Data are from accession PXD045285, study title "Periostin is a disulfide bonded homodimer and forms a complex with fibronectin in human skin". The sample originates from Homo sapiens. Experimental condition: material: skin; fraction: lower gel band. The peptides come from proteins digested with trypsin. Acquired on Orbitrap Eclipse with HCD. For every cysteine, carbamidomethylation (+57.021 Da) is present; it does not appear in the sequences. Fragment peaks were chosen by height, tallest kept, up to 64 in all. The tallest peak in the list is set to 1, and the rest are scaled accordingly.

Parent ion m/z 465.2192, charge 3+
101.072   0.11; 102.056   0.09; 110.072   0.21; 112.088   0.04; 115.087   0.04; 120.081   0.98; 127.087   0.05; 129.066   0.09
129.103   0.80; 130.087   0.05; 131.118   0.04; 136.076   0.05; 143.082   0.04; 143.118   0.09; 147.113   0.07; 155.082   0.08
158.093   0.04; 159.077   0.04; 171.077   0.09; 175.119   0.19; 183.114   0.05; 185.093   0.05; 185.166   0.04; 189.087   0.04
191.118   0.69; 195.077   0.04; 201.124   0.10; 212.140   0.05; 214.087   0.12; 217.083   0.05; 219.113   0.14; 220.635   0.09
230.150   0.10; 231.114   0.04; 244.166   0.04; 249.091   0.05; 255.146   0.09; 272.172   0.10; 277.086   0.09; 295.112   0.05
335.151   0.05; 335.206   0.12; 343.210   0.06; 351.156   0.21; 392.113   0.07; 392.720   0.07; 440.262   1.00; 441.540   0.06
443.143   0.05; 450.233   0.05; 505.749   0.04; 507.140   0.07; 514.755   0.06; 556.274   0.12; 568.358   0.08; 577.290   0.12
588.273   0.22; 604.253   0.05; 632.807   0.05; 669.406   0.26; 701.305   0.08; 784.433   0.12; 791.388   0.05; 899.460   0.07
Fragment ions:
immonium E 102.06
immonium R-NH3 112.09
immonium F 120.08
y1-NH3 158.09
y1 175.12
N(+0.98)T-CO internal 189.09
a2 191.12
TK-H2O internal 212.14
N(+0.98)T internal 217.08
b2 219.11
y4++ 220.64
TK internal 230.15
M(+15.99)E-CO internal 249.09
y2-NH3 255.15
y2 272.17
M(+15.99)E internal 277.09
FM(+15.99) internal 295.11
y6++ 335.21
y3 343.21
M(+15.99)ED internal 392.11
y7++ 392.72
y4 440.26
y11+++ 441.54
y8++ 450.23
y9-H2O++ 505.75
M(+15.99)EDN(+0.98) internal 507.14
y9++ 514.76
y10-CH4SO++ 556.27
y5 568.36
y10++ 588.27
y6 669.41
y7 784.43
y8 899.46
Candidate: AFM(+15.99)EDN(+0.98)TKPAPR (0.99)
PTMs: oxidation on M3 and deamidation on N6
Elemental formula: C59H92N16O21S
Monoisotopic mass: 1392.6344 Da
Taxon: Homo sapiens
Neutral mass: 1392.636 Da
Order not fixed by the main ion series: none